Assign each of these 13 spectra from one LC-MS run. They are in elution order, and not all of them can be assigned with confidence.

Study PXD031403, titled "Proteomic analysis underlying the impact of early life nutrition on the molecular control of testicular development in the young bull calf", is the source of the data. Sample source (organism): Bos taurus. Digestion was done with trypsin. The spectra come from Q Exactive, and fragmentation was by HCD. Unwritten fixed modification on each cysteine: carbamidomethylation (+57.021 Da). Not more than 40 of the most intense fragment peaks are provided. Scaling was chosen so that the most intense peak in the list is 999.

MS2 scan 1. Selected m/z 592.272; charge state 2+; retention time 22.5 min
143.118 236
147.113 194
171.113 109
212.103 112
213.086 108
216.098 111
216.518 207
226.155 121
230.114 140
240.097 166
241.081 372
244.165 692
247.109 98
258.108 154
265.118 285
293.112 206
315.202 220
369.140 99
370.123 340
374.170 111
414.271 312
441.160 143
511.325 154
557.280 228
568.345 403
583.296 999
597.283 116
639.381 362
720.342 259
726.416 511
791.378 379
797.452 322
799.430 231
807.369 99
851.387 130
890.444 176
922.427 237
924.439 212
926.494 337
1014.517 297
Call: MQDEYDRVK (confidence 90%)
Mods: none; Monoisotopic mass: 1182.5339 Da; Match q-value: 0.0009; Observed mass: 1182.529 Da
Peaks accounted for:
147.113,y1
924.439,y7
Likely co-fragmented peptide: QEEASAGPVAPK, charge 2, m/z 592.30; its peaks: y2 244.165, b2 258.108, y3 315.202, y4 414.271, y5 511.325, y6 568.345, y7 639.381, y8 726.416, y9 797.452, y10 926.494

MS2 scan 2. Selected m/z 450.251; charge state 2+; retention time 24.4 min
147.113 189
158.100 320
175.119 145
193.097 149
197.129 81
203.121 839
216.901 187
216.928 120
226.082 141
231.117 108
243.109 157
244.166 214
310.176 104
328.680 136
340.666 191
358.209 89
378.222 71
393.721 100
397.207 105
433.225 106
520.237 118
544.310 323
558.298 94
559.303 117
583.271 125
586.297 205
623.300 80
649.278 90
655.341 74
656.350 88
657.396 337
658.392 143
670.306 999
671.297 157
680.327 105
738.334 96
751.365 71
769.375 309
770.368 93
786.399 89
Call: NQLSVNPK (confidence 99%)
Mods: none; Monoisotopic mass: 898.4872 Da; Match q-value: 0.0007; Observed mass: 898.487 Da
Peaks accounted for:
147.113,y1
226.082,b2-NH3
243.109,b2
244.166,y2
358.209,y3
544.310,y5
657.396,y6
Likely co-fragmented peptide: MVSADSYK, charge 2, m/z 450.71; its peaks: b2 231.117, y2 310.176, y3 397.207, y5 583.271, y6 670.306, y7 769.375

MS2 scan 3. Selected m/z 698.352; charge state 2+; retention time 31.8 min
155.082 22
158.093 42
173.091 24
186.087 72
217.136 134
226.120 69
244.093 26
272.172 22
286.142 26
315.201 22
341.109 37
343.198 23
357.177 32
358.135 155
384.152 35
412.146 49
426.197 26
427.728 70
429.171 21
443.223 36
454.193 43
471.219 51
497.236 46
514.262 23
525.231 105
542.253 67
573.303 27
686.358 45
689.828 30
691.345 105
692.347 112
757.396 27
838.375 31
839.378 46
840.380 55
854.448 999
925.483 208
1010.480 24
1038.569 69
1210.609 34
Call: NAGDLAPAGGAASAPR (confidence 90%)
Mods: none; Monoisotopic mass: 1394.6902 Da; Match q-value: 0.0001; Observed mass: 1394.689 Da
Peaks accounted for:
158.093,a2
186.087,b2
226.120,int. PAG
244.093,int. AGD
272.172,y2
286.142,int. GDL
341.109,b4-NH3
357.177,int. AGDL
358.135,b4
427.728,y10++
443.223,a5
454.193,b5-NH3
471.219,b5
514.262,a6
525.231,b6-NH3
542.253,b6
686.358,y8
757.396,y9
854.448,y10
925.483,y11
1038.569,y12
1210.609,y14

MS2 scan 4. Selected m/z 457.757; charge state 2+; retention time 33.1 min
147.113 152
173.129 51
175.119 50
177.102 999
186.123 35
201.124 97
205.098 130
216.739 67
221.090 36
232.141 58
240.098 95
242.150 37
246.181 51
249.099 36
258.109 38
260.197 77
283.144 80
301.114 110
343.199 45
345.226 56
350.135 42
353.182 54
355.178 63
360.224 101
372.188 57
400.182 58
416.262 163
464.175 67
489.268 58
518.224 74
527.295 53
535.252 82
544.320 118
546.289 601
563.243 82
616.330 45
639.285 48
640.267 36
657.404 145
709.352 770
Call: EQLQALGR (confidence 99%)
Mods: none; Monoisotopic mass: 913.4981 Da; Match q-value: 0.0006; Observed mass: 913.499 Da
Peaks accounted for:
175.119,y1
232.141,y2
240.098,b2-H2O
258.109,b2
343.199,a3
345.226,y3
353.182,b3-H2O
416.262,y4
527.295,y5-NH3
544.320,y5
657.404,y6

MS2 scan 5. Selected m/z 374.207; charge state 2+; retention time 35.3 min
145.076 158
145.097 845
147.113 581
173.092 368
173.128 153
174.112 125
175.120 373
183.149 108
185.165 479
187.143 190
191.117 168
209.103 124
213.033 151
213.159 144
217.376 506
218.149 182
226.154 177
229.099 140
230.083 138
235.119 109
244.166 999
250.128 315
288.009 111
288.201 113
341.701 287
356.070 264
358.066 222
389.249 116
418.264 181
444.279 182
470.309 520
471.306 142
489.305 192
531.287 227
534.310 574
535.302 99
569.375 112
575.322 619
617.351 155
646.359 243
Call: TAMSLPK (confidence 98%)
Mods: none; Monoisotopic mass: 746.3997 Da; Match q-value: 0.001; Observed mass: 746.399 Da
Peaks accounted for:
145.097,a2
147.113,y1
173.092,b2
226.154,y2-H2O
244.166,y2
444.279,y4
575.322,y5
646.359,y6

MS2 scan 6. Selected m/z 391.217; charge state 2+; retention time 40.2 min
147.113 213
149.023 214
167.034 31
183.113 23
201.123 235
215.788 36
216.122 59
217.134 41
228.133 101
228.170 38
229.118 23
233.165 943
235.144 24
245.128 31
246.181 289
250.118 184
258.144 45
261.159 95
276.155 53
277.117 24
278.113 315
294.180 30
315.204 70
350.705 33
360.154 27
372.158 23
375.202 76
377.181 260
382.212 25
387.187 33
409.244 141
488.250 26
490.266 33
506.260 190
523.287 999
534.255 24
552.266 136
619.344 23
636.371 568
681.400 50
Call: LMSGVFK (confidence 90%)
Mods: none; Monoisotopic mass: 780.4204 Da; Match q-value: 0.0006; Observed mass: 780.419 Da
Peaks accounted for:
147.113,y1
217.134,a2
245.128,b2
294.180,y2
382.212,parent-H2O++
488.250,b5

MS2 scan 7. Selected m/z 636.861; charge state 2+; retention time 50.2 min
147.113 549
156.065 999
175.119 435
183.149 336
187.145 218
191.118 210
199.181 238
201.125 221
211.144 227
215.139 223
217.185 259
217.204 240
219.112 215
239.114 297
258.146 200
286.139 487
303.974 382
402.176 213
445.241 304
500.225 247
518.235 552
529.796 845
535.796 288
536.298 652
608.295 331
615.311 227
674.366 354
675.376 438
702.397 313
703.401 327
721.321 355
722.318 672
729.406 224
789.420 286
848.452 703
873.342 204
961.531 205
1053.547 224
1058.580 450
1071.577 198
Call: ITPLSLQTQGSK (confidence 90%)
Mods: none; Monoisotopic mass: 1271.7085 Da; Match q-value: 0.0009; Observed mass: 1271.707 Da
Peaks accounted for:
147.113,y1
187.145,a2
215.139,b2
529.796,y10++
848.452,y8
961.531,y9
1058.580,y10

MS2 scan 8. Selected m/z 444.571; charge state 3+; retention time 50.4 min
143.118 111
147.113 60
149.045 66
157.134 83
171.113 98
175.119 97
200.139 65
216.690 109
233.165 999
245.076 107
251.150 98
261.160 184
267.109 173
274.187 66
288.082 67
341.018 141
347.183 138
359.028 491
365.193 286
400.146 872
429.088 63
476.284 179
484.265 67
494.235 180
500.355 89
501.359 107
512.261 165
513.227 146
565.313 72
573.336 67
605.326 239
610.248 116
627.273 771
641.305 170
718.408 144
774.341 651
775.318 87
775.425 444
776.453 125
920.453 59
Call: LANIDEEMLRK (confidence 60%)
Observed mass: 1330.691 Da
Peaks accounted for:
147.113,y1
157.134,a2
200.139,y3-NH3++
920.453,y7

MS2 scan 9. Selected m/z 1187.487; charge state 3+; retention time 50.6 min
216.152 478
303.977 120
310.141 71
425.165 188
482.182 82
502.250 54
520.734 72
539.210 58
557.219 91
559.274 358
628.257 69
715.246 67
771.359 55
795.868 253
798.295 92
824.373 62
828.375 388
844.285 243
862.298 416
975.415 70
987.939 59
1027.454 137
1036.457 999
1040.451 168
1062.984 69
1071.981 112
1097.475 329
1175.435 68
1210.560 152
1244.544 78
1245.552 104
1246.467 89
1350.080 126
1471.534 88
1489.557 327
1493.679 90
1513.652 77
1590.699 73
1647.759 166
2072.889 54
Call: GGGGGGGDM(+15.99)AEPSEAGDAPPDDGPPGELGPDGPDGPEEK (confidence 90%)
Mods: oxidation on M9; Monoisotopic mass: 3559.4441 Da; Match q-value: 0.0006; Observed mass: 3559.439 Da
Peaks accounted for:
310.141,int. PPD
425.165,int. PPDD
502.250,y4
520.734,y10++
539.210,int. PDGPDG
557.219,int. PSEAGD
559.274,y5
715.246,b10-H2O
771.359,y7
795.868,y16++
824.373,y17++
828.375,y8
844.285,b11-H2O
862.298,b11
987.939,y20++
1027.454,y21-H2O++
1036.457,y21++
1040.451,y10
1062.984,y22-H2O++
1071.981,y22++
1097.475,y11
1175.435,b14
1210.560,y12
1246.467,b15
1350.080,y28++
1471.534,b18-H2O
1489.557,b18
1493.679,y15
1590.699,y16
1647.759,y17

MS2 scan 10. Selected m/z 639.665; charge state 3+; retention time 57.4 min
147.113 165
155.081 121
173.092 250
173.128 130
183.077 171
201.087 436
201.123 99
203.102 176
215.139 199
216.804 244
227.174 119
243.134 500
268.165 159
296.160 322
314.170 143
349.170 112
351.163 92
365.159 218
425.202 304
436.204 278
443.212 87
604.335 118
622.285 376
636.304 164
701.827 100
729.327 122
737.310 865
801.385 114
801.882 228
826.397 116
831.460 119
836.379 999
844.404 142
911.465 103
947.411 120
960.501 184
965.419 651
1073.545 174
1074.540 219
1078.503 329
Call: KVDDDLGTIENLEEAKK (confidence 90%)
Mods: none; Monoisotopic mass: 1915.9739 Da; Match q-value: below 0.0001; Observed mass: 1915.973 Da
Peaks accounted for:
147.113,y1
604.335,y5
826.397,b8-H2O
831.460,y7
844.404,b8
960.501,y8
Likely co-fragmented peptide: EALEVDWSSDK, charge 2, m/z 639.80; its peaks: b2 201.087, b3 314.170, y3 349.170, y4 436.204, b4 443.212, y5 622.285, y6 737.310, y7 836.379, y8 965.419, y9 1078.503

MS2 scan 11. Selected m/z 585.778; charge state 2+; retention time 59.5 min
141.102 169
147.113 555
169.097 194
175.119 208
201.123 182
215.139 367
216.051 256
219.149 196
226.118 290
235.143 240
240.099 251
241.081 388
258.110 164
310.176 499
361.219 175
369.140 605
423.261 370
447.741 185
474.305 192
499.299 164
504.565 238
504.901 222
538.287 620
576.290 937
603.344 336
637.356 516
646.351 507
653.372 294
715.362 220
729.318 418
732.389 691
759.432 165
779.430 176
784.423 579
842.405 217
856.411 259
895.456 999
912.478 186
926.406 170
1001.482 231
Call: GSMYEELVSR (confidence 99%)
Mods: none; Monoisotopic mass: 1169.5387 Da; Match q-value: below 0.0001; Observed mass: 1169.541 Da
Peaks accounted for:
175.119,y1
361.219,y3
474.305,y4
603.344,y5
715.362,y6-NH3
732.389,y6
895.456,y7
Likely co-fragmented peptide: QEQFVDLYK, charge 2, m/z 585.30; its peaks: y1 147.113, b2 258.110, y2 310.176, y3 423.261, y4 538.287, y5 637.356, y6 784.423, y7 912.478

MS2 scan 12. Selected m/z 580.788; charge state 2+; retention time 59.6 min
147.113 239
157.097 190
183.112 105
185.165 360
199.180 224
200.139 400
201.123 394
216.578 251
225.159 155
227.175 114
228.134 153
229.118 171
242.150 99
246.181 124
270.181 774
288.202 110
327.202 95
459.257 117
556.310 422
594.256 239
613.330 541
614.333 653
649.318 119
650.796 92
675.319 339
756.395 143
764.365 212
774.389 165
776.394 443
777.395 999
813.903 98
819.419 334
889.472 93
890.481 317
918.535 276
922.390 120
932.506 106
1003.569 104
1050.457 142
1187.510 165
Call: GSELVGWAEGR (confidence 60%)
Observed mass: 1159.561 Da
Peaks accounted for:
675.319,y6
774.389,y7

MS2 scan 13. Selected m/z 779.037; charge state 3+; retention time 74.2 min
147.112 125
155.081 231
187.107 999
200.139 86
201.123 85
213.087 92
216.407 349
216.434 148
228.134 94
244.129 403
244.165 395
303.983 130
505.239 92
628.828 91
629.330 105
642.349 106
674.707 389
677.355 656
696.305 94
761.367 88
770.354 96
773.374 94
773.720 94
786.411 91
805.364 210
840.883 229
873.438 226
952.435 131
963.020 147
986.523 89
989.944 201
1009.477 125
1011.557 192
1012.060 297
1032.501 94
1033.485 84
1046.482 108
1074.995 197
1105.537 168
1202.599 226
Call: CGPVHYSPEGGIHFAAPSGGLGPA (confidence 90%)
Mods: only the fixed ones; Monoisotopic mass: 2334.0852 Da; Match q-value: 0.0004; Observed mass: 2334.089 Da
Peaks accounted for:
187.107,y2
228.134,int. GGI
244.129,y3
696.305,b13++
805.364,b15++
840.883,b16++
952.435,b19-H2O++
989.944,b20++
1046.482,b21++
1074.995,b22++